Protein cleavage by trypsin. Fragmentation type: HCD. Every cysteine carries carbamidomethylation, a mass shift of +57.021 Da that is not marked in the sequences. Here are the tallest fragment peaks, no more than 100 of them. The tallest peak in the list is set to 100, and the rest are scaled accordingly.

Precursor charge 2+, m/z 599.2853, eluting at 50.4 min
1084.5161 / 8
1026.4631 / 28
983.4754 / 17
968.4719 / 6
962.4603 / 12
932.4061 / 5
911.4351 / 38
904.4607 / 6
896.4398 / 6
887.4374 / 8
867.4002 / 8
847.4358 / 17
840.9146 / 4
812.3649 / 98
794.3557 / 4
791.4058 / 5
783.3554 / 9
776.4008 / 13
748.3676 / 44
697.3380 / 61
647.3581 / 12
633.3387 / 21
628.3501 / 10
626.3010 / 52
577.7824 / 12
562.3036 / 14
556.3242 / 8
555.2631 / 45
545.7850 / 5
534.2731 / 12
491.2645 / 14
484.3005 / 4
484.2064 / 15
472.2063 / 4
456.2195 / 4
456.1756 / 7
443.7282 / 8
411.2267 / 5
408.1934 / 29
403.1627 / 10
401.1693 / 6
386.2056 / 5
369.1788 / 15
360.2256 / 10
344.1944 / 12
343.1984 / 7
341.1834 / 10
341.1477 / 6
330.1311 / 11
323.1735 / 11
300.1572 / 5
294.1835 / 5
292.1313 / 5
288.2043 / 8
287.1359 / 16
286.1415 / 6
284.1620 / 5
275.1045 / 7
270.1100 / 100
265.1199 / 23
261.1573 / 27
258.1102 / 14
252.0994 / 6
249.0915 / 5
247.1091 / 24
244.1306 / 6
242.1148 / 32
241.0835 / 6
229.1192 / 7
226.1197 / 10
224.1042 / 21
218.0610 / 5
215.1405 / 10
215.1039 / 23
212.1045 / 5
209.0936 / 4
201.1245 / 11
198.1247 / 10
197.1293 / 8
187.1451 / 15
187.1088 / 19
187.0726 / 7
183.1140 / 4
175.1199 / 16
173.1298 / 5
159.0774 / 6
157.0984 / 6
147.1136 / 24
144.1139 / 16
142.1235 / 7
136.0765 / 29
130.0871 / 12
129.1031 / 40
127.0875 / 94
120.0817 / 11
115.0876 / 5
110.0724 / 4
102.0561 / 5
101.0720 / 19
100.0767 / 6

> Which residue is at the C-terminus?
Lysine, K.

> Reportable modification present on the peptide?
Yes, the peptide has carbamylation on the N-terminus.

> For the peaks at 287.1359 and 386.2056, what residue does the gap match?
Observed difference: 99.0697. Matching residue: valine (V). Residue mass: 99.0684.

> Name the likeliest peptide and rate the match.
(carb)-KDVDAAYMNK
Estimated confidence: 0.99

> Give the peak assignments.
147.11 (y1), 261.16 (y2), 555.26 (y4), 626.30 (y5), 697.34 (y6), 812.36 (y7), 911.44 (y8), 456.22 (y8(2+)), 1026.46 (y9), 287.14 (b2), 386.21 (b3), 129.10 (y1-H2O), 130.09 (y1-NH3), 244.13 (y2-NH3), 794.36 (y7-H2O), 270.11 (b2-NH3), 369.18 (b3-NH3), 484.21 (b4-NH3), 144.11 (a1), 258.11 (internal DAA), 286.14 (internal VDA), 330.13 (internal DVD), 401.17 (internal DVDA), 136.08 (immonium Y)

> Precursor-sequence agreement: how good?
Compared with the calculated m/z (599.2821), the error amounts to +5.4 ppm.

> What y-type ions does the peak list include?
y1, y2, y4, y5, y6, y7, y8 and y9.

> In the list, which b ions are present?
b2 and b3.